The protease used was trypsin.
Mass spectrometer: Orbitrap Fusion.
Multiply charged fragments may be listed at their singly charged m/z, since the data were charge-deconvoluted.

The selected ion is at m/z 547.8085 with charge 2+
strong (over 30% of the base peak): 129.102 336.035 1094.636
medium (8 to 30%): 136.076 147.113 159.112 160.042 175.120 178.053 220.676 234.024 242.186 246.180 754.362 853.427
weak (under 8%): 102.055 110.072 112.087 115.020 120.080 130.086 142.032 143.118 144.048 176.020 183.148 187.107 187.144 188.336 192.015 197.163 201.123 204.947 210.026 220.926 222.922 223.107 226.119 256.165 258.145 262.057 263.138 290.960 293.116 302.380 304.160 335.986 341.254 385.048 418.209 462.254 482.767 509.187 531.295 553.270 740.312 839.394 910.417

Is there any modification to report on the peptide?
No, there is none to report.

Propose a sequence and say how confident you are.
LKVYESEVK
Reliability: 95%

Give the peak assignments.
102.055  imm E
129.102  y1-H2O
130.086  y1-NH3
136.076  imm Y
147.113  y1
242.186  b2
246.180  y2
341.254  b3
418.209  y7-H2O++
462.254  y4
754.362  y6
853.427  y7

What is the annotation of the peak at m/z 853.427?
Identity of m/z 853.427: y7 - the last 7 residues (VYESEVK), charge 1+.

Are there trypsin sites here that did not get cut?
1, after K2.

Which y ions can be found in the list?
y1, y2, y4, y6 and y7.